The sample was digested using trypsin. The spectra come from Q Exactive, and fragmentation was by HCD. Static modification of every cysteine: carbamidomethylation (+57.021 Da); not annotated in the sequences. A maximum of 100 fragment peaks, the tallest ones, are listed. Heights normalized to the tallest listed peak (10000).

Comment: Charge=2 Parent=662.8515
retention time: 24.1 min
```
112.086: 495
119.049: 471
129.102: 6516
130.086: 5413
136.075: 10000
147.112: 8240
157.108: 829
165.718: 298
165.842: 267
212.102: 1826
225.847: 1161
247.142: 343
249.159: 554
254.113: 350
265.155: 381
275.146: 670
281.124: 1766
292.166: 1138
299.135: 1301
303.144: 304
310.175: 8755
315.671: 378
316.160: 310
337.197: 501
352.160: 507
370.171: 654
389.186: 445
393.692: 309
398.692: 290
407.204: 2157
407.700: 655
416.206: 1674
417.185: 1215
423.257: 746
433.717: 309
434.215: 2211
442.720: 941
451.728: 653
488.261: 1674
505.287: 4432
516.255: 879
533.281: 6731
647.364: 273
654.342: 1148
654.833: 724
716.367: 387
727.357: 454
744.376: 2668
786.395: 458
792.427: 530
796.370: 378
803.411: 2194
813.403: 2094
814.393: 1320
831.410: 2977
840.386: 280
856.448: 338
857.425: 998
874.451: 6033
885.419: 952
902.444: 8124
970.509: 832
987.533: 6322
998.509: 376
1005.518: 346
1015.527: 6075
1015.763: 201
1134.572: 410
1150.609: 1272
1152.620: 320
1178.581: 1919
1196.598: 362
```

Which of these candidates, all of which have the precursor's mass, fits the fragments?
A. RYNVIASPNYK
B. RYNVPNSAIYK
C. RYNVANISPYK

(B)

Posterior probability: 99%
Annotated peaks:
112.086,immonium R-NH3
129.102,y1-H2O
130.086,y1-NH3
136.075,immonium Y
147.112,y1
212.102,internal-PN
281.124,internal-PNS-H2O
292.166,y2-H2O
299.135,internal-PNS
303.144,b2-NH3
310.175,y2
315.671,b5²⁺
370.171,internal-PNSA
407.204,b7-H2O²⁺
407.700,b7-NH3²⁺
416.206,b7²⁺
417.185,b3-NH3
423.257,y3
434.215,b3
442.720,b8-H2O²⁺
451.728,b8²⁺
505.287,a4
516.255,b4-NH3
533.281,b4
654.342,prec-NH3²⁺
727.357,b6-NH3
744.376,b6
792.427,y7
803.411,a7
813.403,b7-H2O
814.393,b7-NH3
831.410,b7
874.451,y8-NH3
885.419,b8-NH3
902.444,b8
987.533,y9-H2O
998.509,b9-NH3
1005.518,y9
1015.527,b9
1178.581,b10